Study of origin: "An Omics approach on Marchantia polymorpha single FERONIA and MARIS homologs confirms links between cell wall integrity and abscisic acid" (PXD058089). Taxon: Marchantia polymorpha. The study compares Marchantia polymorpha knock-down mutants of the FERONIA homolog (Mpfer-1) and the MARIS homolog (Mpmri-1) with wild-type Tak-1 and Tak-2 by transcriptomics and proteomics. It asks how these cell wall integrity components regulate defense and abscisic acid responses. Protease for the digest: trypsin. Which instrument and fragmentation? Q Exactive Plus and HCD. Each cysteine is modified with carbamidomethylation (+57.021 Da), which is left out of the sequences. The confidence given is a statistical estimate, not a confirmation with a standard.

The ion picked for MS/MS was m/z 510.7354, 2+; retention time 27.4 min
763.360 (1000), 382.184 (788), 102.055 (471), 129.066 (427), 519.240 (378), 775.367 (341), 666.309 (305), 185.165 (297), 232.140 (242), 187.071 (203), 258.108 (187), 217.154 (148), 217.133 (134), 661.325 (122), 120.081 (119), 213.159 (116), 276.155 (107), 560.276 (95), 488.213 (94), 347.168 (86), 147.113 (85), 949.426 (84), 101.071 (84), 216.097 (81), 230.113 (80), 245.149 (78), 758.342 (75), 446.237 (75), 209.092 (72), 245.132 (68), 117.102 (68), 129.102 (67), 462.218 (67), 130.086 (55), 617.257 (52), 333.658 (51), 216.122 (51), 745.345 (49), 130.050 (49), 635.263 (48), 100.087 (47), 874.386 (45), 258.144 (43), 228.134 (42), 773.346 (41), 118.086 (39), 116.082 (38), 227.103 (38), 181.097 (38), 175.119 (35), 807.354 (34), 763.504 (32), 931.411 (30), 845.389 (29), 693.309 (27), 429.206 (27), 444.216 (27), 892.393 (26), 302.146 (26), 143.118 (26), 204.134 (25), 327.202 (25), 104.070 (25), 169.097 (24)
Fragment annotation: 147.113 [y1], 276.155 [y2], 462.218 [y4], 519.240 [y5], 666.309 [y6], 333.658 [y6++], 763.360 [y7], 382.184 [y7++], 949.426 [y9], 129.066 [b2], 258.108 [b3], 129.102 [y1-H2O], 130.086 [y1-NH3], 258.144 [y2-H2O], 745.345 [y7-H2O], 874.386 [y8-H2O], 931.411 [y9-H2O], 101.071 [a2], 230.113 [a3], 187.071 [GE internal], 209.092 [EP-H2O internal], 227.103 [EP internal], 488.213 [PFGGE internal], 617.257 [PFGGEE internal], 102.055 [immonium E], 120.081 [immonium F]
Ranked matches:
1. AGEPFGGEEK (99%)
Mods: none
Chemical formula: C44H65N11O17
Precursor mass error: +0.3 ppm
Matched intensity: 64%
Bonds covered: 8 of 9
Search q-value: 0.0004
Protein: RanBD1 domain-containing protein (AXG93_3105s1000, A0A176WK04)
Residues: 2-11
Taxon: Marchantia polymorpha
Observed mass: 1019.456 Da
Order taken from the database: G7-E8